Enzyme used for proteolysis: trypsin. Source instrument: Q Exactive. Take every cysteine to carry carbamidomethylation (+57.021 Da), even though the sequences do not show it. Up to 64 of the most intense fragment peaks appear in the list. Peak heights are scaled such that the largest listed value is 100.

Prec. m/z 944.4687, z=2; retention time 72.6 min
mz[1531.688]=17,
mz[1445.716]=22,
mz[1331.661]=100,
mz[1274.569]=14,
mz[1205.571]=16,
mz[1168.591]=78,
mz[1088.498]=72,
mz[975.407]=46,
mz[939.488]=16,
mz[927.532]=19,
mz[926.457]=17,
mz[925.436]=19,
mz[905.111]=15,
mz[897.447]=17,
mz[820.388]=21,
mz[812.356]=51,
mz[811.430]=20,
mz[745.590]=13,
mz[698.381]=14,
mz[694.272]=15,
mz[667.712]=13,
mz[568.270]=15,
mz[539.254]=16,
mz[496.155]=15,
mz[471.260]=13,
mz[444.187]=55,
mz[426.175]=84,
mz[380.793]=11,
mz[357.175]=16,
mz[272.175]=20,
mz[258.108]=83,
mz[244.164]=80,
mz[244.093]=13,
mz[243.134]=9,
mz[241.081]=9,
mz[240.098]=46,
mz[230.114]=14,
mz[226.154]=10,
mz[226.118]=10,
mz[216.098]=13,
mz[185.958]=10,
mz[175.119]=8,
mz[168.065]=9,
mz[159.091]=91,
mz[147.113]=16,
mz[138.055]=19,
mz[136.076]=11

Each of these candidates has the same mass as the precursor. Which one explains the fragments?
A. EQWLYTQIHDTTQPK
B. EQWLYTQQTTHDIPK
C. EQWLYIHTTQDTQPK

B: EQWLYTQQTTHDIPK.

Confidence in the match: almost certain, 99%
What each peak is:
147.113: y1
244.164: y2
811.430: y7
939.488: y8
1168.591: y10
1331.661: y11
258.108: b2
444.187: b3
1531.688: b12
226.154: y2-H2O
240.098: b2-H2O
241.081: b2-NH3
426.175: b3-H2O
539.254: b4-H2O
230.114: a2
136.076: imm(Y)
159.091: imm(W)